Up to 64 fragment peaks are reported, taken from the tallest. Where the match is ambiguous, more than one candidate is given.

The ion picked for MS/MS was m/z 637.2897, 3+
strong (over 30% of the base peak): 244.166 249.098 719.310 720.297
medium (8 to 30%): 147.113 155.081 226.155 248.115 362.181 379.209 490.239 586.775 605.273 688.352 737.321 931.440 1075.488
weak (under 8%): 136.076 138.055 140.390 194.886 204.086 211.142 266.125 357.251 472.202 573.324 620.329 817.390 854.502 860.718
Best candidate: QHLENDPGSNEDTDIPK selected as M+1
Confidence: probable
Close rivals: n/a
Molecular formula: C78H121N23O33; Explained intensity: 83%; Backbone bonds with an ion: 11 of 16; Source protein: Thioredoxin-like protein 1 (TXNL1, O43396); Residues: 105-121; Species: Homo sapiens; Precursor neutral mass: 1908.847 Da (M+1 peak); Residues whose order the peaks leave open: Q1-H2, E4-D6, G8-S9, T13-D14
Ion assignments:
mz,ion
244.166,y2
720.297,b6-NH3
249.098,b2-NH3
737.321,b6
931.440,y8
688.352,y6
226.155,y2-H2O
605.273,b5-NH3
147.113,y1
586.775,y11++
1075.488,y10
248.115,b2-H2O
362.181,b3-NH3
490.239,b4-H2O
155.081,int(PG)
379.209,b3
573.324,y5
266.125,b2
817.390,y7
357.251,y3
472.202,int(LEND)
211.142,int(IP)

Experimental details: The sample material stems from Homo sapiens. Sample conditions: strain: primary adipose-derived stem cells; medium: StemPro E8 serum- and albumin-free medium; time: 24 h preconditioning; method: nanoUPLC C18 reversed phase, Q Exactive Plus, positive mode, label-free. The enzyme used for digestion was trypsin. Ions fragmented via HCD.